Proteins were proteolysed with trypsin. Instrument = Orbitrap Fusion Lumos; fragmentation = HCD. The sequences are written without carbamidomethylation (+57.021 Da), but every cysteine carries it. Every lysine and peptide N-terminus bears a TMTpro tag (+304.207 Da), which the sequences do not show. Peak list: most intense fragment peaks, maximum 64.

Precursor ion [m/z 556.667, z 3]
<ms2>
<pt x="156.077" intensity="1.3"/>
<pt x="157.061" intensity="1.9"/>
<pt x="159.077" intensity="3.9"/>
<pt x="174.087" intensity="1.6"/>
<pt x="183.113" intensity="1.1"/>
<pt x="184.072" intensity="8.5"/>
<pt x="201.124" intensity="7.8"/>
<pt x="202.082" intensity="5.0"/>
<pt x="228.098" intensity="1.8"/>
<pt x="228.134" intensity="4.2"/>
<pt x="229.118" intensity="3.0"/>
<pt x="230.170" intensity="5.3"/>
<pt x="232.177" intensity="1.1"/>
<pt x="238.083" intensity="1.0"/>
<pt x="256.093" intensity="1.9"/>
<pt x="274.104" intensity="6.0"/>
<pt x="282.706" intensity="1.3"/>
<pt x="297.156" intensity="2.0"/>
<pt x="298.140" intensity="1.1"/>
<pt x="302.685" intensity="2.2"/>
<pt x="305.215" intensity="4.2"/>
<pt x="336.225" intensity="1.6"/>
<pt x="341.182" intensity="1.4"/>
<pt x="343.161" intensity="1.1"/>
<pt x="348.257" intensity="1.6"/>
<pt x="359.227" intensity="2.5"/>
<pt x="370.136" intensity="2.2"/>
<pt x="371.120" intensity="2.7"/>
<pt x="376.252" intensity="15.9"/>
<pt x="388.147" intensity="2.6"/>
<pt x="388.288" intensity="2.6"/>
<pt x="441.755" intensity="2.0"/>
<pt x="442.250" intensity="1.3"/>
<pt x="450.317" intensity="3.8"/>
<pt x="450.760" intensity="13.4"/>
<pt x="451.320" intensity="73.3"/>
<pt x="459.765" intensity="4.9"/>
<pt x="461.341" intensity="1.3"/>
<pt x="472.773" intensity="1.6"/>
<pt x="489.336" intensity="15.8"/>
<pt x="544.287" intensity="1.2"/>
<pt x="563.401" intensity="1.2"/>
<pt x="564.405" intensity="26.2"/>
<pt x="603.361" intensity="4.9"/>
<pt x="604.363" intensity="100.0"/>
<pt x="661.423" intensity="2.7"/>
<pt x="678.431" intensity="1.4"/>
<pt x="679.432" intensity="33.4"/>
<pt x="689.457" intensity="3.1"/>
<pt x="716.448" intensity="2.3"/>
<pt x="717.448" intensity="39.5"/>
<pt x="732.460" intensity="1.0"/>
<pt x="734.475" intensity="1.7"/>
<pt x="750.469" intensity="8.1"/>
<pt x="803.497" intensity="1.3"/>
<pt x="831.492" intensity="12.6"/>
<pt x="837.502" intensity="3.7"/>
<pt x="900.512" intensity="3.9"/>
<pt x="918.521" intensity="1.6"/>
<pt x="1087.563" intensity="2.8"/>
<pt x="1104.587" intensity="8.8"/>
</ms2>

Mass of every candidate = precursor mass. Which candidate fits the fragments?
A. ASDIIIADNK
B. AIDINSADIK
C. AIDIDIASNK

AIDINSADIK (B). Matched ions (b and y): 3 for A, 13 for B and 5 for C.

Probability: 0.99
Fragment matches:
m/z 159.077: SA internal
m/z 174.087: NS-CO internal
m/z 184.072: NS-H2O internal
m/z 201.124: ID-CO internal
m/z 202.082: NS internal
m/z 228.134: IN internal
m/z 229.118: ID internal
m/z 256.093: SAD-H2O internal
m/z 274.104: SAD internal
m/z 282.706: y2²⁺
m/z 305.215: whole tag
m/z 343.161: DIN internal
m/z 348.257: a1
m/z 376.252: b1
m/z 388.147: NSAD internal
m/z 451.320: y1
m/z 461.341: a2
m/z 489.336: b2
m/z 564.405: y2
m/z 604.363: b3
m/z 661.423: y3-H2O
m/z 679.432: y3
m/z 689.457: a4
m/z 717.448: b4
m/z 732.460: y4-H2O
m/z 750.469: y4
m/z 803.497: a5
m/z 831.492: b5
m/z 837.502: y5
m/z 900.512: b6-H2O
m/z 918.521: b6
m/z 1087.563: b8-NH3
m/z 1104.587: b8